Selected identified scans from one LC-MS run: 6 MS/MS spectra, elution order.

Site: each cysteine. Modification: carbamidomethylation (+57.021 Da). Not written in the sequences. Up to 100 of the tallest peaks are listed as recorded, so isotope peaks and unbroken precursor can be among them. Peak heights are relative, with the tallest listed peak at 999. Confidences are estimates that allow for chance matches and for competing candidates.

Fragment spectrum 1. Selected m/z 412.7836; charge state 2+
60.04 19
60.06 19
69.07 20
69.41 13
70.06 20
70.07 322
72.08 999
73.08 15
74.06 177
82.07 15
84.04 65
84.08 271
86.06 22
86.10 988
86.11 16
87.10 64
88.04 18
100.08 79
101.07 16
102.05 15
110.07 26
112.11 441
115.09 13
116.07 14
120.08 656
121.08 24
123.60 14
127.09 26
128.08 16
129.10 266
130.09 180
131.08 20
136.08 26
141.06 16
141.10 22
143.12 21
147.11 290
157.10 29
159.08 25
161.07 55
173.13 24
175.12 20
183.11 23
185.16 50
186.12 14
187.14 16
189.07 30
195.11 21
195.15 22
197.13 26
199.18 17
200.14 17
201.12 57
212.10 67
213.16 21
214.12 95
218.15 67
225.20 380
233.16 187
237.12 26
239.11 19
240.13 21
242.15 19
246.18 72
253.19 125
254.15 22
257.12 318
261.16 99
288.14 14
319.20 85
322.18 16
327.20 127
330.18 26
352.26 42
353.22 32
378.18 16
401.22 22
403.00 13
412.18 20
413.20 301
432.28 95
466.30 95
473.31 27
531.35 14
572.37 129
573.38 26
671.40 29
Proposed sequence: (+26.02)-LLVNLVK (prob. 90%)
Identified fragments:
72.08 immonium V
73.08 immonium V iso1
84.08 immonium K-NH3
86.10 immonium L/I
87.10 immonium L/I iso1
112.11 a1
129.10 y1-H2O
130.09 y1-NH3
147.11 y1
185.16 LV-CO internal
213.16 LV internal
214.12 VN internal
225.20 a2
246.18 y2
253.19 b2
327.20 LVN internal
352.26 b3
466.30 b4
473.31 y4
572.37 y5
573.38 y5 iso1

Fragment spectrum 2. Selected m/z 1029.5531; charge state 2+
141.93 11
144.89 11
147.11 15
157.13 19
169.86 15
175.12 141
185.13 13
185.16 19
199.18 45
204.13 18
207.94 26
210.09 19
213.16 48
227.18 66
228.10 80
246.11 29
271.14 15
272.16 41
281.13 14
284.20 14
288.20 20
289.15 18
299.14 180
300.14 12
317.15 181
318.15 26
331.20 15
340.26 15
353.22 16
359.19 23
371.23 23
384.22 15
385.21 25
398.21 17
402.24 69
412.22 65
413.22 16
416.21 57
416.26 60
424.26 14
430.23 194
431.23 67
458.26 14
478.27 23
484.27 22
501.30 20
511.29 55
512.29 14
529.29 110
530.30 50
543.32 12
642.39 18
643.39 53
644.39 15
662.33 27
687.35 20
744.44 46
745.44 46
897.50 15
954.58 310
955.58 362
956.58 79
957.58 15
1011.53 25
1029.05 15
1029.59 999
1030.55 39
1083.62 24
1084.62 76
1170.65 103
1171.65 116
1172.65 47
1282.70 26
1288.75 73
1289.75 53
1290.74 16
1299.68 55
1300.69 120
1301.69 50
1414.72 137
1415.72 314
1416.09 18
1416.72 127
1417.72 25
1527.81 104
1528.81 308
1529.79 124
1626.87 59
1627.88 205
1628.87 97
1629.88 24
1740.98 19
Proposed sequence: ASSAIVIDESEPITNIQIR at M+2 (prob. 98%)
Identified fragments:
157.13 AI-CO internal
175.12 y1
185.13 AI internal
185.16 IV-CO internal
213.16 IV internal
228.10 b3-H2O
246.11 b3
272.16 SAI internal
284.20 AIV internal
288.20 y2
289.15 a4
299.14 b4-H2O
317.15 b4
318.15 b4 iso1
359.19 SSAI internal
402.24 a5
412.22 b5-H2O
413.22 b5-H2O iso1
416.26 y3
430.23 b5
431.23 b5 iso1
501.30 a6
511.29 b6-H2O
512.29 b6-H2O iso1
529.29 b6
642.39 b7
643.39 y5
644.39 y5 iso1
744.44 y6
745.44 y6 iso1
897.50 y16-NH3++
954.58 y8
955.58 y8 iso1
956.58 y8 iso2
1083.62 y9
1084.62 y9 iso1
1170.65 y10
1171.65 y10 iso1
1172.65 y10 iso2
1299.68 y11
1300.69 y11 iso1
1301.69 y11 iso2
1414.72 y12
1415.72 y12 iso1
1416.72 y12 iso2
1417.72 y12 iso3
1527.81 y13
1528.81 y13 iso1
1626.87 y14
1627.88 y14 iso1
1628.87 y14 iso2
1629.88 y14 iso3

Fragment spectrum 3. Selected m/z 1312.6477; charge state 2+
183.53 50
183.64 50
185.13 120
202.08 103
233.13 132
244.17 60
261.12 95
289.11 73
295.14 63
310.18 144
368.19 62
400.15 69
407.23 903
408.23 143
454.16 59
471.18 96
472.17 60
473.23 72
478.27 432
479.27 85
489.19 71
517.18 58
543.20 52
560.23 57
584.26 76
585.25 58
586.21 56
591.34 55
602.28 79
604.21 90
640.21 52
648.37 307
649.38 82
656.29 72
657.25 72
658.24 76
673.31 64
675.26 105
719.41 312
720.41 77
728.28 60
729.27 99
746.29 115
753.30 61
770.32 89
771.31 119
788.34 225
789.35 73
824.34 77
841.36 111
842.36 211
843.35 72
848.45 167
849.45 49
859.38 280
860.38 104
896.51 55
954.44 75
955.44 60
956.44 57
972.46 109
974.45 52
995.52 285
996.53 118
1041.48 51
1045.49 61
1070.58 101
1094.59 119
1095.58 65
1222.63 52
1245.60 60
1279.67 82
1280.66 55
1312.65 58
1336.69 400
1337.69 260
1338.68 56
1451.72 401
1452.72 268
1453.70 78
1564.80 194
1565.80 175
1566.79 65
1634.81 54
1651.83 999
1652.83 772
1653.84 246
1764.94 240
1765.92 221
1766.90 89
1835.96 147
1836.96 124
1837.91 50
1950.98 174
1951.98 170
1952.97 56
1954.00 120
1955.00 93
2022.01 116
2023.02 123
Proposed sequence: AISNSEADAISLDGGQVFEAGLAPYK at M+1 (prob. 99%)
Identified fragments:
185.13 b2
202.08 SN internal
233.13 PY-CO internal
244.17 a3
261.12 PY internal
289.11 SNS internal
310.18 y2
368.19 b4-H2O
407.23 y3
408.23 y3 iso1
473.23 b5
478.27 y4
479.27 y4 iso1
584.26 b6-H2O
585.25 b6-NH3
591.34 y5
602.28 b6
648.37 y6
649.38 y6 iso1
656.29 b7-NH3
673.31 b7
719.41 y7
720.41 y7 iso1
770.32 b8-H2O
771.31 b8-NH3
788.34 b8
789.35 b8 iso1
841.36 b9-H2O
842.36 b9-NH3
843.35 b9-NH3 iso1
848.45 y8
849.45 y8 iso1
859.38 b9
860.38 b9 iso1
954.44 b10-H2O
955.44 b10-H2O iso1
956.44 b10-H2O iso2
972.46 b10
995.52 y9
996.53 y9 iso1
1041.48 b11-H2O
1094.59 y10
1095.58 y10 iso1
1222.63 y11
1279.67 y12
1336.69 y13
1337.69 y13 iso1
1451.72 y14
1452.72 y14 iso1
1564.80 y15
1565.80 y15 iso1
1634.81 y16-NH3
1651.83 y16
1652.83 y16 iso1
1653.84 y16 iso2
1764.94 y17
1835.96 y18
1836.96 y18 iso1
1950.98 y19
1951.98 y19 iso1
1952.97 y19 iso2
2022.01 y20
2023.02 y20 iso1

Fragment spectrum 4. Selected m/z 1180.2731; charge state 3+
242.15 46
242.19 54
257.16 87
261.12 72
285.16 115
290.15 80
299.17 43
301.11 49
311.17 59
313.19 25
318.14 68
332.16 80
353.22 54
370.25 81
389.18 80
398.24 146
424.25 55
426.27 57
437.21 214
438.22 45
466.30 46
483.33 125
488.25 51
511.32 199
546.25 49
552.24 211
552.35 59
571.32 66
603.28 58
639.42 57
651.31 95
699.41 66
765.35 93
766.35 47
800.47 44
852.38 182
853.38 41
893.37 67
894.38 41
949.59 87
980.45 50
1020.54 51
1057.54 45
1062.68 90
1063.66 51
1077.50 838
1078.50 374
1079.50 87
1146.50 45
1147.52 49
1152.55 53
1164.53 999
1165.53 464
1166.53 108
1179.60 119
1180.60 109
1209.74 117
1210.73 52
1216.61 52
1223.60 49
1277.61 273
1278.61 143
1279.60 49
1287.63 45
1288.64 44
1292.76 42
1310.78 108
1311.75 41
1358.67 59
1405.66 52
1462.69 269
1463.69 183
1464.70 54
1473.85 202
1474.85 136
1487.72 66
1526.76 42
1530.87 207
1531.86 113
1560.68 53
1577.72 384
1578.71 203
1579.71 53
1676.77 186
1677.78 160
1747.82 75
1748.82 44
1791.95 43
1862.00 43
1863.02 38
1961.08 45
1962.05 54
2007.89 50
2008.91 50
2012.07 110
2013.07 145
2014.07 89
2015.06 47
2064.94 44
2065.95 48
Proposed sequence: GAGVLLKPGGVLFTYGPYAVDGQISPQSNVDFDR at M+1 (prob. 99%)
Identified fragments:
242.15 QI internal
242.19 LK internal
257.16 a4
261.12 PY internal
285.16 b4
290.15 y2
299.17 GQI internal
301.11 DGQ internal
311.17 PGGV internal
318.14 YGP internal
332.16 PYA internal
370.25 a5
389.18 GPYA internal
398.24 b5
424.25 PGGVL internal
437.21 y3
438.22 y3 iso1
483.33 a6
511.32 b6
546.25 PYAVD internal
552.24 y4
571.32 PGGVLF internal
603.28 PYAVDG internal
639.42 b7
651.31 y5
765.35 y6
852.38 y7
853.38 y7 iso1
949.59 b11
980.45 y8
1062.68 b12
1077.50 y9
1078.50 y9 iso1
1079.50 y9 iso2
1146.50 y10-H2O
1147.52 y10-NH3
1164.53 y10
1165.53 y10 iso1
1166.53 y10 iso2
1209.74 b13
1277.61 y11
1278.61 y11 iso1
1292.76 b14-H2O
1310.78 b14
1405.66 y12
1462.69 y13
1463.69 y13 iso1
1464.70 y13 iso2
1473.85 b15
1474.85 b15 iso1
1530.87 b16
1560.68 y14-NH3
1577.72 y14
1578.71 y14 iso1
1579.71 y14 iso2
1676.77 y15
1677.78 y15 iso1
1747.82 y16
1748.82 y16 iso1
1862.00 b19
1863.02 b19 iso1
1961.08 b20
2064.94 y19
2065.95 y19 iso1

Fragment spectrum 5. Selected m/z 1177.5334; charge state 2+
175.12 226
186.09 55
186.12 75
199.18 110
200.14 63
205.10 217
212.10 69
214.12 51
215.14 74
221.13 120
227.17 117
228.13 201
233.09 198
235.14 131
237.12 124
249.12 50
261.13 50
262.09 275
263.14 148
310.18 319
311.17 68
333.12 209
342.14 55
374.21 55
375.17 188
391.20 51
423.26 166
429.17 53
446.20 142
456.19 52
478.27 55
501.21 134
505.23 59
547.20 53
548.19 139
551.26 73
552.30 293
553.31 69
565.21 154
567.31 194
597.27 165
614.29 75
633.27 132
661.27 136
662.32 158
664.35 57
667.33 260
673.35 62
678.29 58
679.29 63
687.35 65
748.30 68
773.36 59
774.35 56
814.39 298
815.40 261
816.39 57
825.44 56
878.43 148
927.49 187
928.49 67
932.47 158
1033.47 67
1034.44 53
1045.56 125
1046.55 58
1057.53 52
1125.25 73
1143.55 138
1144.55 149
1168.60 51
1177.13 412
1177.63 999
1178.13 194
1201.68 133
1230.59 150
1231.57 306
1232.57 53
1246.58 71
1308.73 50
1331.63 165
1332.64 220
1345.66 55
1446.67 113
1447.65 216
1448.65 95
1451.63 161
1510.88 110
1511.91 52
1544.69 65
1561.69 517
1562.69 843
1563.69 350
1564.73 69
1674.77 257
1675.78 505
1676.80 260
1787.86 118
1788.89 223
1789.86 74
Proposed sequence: TMANM(+15.99)LIDDTSSEIFDELYK at M+2 (prob. 99%)
Identified fragments:
205.10 a2
233.09 b2
310.18 y2
333.12 ANM(+15.99) internal
374.21 M(+15.99)LI internal
375.17 NM(+15.99)L internal
423.26 y3
446.20 ANM(+15.99)L internal
501.21 b5-CH4SO
505.23 EIFD internal
547.20 b5-H2O
548.19 b5-NH3
552.30 y4
553.31 y4 iso1
565.21 b5
661.27 b6-NH3
667.33 y5
678.29 b6
679.29 b6 iso1
773.36 b7-H2O
774.35 b7-NH3
814.39 y6
815.40 y6 iso1
927.49 y7
928.49 y7 iso1
1143.55 y9
1144.55 y9 iso1
1230.59 y10
1331.63 y11
1332.64 y11 iso1
1446.67 y12
1544.69 y13-NH3
1561.69 y13
1562.69 y13 iso1
1563.69 y13 iso2
1674.77 y14
1675.78 y14 iso1
1676.80 y14 iso2
1787.86 y15

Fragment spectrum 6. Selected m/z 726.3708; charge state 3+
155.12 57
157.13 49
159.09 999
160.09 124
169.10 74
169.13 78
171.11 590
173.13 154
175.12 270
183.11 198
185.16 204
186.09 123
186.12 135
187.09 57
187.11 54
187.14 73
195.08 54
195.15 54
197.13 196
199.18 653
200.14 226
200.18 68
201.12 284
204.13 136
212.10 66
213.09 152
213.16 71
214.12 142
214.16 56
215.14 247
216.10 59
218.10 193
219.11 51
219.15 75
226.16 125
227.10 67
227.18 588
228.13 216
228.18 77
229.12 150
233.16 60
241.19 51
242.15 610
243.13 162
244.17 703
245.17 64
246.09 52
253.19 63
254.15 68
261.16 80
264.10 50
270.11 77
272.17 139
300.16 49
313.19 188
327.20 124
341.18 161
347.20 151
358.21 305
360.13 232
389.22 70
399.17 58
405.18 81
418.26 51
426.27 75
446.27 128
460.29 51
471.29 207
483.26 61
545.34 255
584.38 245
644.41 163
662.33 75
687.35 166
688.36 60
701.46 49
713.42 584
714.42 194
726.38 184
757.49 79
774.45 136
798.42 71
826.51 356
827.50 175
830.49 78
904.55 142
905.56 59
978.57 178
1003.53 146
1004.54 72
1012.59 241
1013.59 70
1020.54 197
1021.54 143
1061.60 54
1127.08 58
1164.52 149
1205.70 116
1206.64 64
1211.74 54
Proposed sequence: GLAFVQ(+0.98)DPDGYWIEILNPK at M+1 (prob. 85%)
Identified fragments:
159.09 immonium W
160.09 immonium W iso1
171.11 b2
214.16 a3
226.16 y2-H2O
242.15 b3
244.17 y2
245.17 y2 iso1
270.11 PDG internal
341.18 y3-NH3
358.21 y3
389.22 b4
471.29 y4
584.38 y5
713.42 y6
714.42 y6 iso1
826.51 y7
1012.59 y8
1013.59 y8 iso1
1164.52 b11

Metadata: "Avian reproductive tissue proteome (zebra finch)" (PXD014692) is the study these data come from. Species sampled: Taeniopygia guttata. The study characterises the germline-restricted chromosome (GRC) of the zebra finch and tests whether GRC-linked gene paralogs are translated. Testes from seven males and ovaries from two females were analysed by gel-fractionated shotgun proteomics, searching for peptides specific to GRC-linked versus autosomal paralogs. The sample: run type: fraction series; extract: RIPA buffer protein extract, SDS-PAGE in-gel tryptic digest. Protease: trypsin. MS instrument: Q Exactive | fragmentation: HCD.